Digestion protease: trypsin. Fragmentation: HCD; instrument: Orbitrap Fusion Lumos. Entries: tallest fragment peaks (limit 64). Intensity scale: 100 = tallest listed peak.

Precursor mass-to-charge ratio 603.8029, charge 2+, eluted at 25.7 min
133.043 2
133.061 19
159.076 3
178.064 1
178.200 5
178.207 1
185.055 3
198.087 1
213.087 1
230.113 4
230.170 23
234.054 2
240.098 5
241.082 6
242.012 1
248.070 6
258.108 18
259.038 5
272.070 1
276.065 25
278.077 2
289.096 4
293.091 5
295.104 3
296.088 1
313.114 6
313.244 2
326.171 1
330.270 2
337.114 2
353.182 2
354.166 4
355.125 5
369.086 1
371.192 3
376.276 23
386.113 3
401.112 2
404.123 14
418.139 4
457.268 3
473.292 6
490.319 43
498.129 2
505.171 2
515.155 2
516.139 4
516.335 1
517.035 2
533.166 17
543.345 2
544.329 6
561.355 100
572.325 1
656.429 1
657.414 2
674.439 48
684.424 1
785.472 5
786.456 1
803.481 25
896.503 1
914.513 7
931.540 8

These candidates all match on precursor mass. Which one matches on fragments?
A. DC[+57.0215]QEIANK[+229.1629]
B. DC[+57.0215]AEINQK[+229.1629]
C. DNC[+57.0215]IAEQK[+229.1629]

A, sequence DC[+57.0215]QEIANK[+229.1629]. Matched ions (b and y): 9 for A, 3 for B and 1 for C.

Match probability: 99%
Identified fragments: 133.04 -> immonium C(cam) | 230.11 -> QE-CO internal | 230.17 -> cleaved tag | 240.10 -> QE-H2O internal | 248.07 -> a2 | 258.11 -> QE internal | 276.07 -> b2 | 289.10 -> C[+57.0215]Q internal | 353.18 -> QEI-H2O internal | 371.19 -> QEI internal | 376.28 -> y1 | 386.11 -> b3-H2O | 404.12 -> b3 | 418.14 -> C[+57.0215]QE internal | 457.27 -> y6-H2O^2 | 473.29 -> y2-NH3 | 490.32 -> y2 | 505.17 -> a4 | 515.16 -> b4-H2O | 516.14 -> b4-NH3 | 533.17 -> b4 | 543.35 -> y3-H2O | 544.33 -> y3-NH3 | 561.36 -> y3 | 656.43 -> y4-H2O | 657.41 -> y4-NH3 | 674.44 -> y4 | 785.47 -> y5-H2O | 786.46 -> y5-NH3 | 803.48 -> y5 | 914.51 -> y6-NH3 | 931.54 -> y6